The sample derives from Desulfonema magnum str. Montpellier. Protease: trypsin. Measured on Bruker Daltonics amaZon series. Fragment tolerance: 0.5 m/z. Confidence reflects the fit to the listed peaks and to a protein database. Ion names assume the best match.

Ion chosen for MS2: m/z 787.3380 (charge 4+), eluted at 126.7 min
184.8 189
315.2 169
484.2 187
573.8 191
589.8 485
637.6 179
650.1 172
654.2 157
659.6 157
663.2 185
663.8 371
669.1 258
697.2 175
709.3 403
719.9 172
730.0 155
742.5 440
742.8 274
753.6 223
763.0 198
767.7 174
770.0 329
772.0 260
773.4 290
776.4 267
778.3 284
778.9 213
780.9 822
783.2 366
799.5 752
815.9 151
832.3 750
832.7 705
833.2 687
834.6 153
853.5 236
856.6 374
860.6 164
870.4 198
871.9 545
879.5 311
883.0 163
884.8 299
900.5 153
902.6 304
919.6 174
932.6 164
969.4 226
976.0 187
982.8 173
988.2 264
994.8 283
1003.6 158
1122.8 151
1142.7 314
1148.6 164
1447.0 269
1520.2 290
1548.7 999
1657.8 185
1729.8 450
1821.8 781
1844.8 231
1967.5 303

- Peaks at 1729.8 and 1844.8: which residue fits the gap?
  gap=115.0; residue=aspartate (D); residue mass=115.0

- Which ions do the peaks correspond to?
  484.2	y9 2+
589.8	y11 2+ +PN
742.5	y14 2+ +GTF
1729.8	y16 +MD
1844.8	y17 +D
669.1	y18 3+ +C[Carbamidomethyl]
969.4	y25 3+
988.2	y26 3+ +G
1142.7	b10
709.3	b12 2+ +C[Carbamidomethyl]D
1548.7	b13 +M
832.3	b14 2+ +D
1821.8	b16 +GT
773.4	b20 3+
856.6	y16-H2O 2+
902.6	b16-H2O 2+
976.0	b17-H2O 2+
783.2	p-H2O 4+

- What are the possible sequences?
  ALGC[Carbamidomethyl]EVHDIFC[Carbamidomethyl]DMDGTFPNHEADPTVAK
Confidence in the match: 0.99

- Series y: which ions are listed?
  y9, y11, y14, y16, y17, y18, y25 and y26.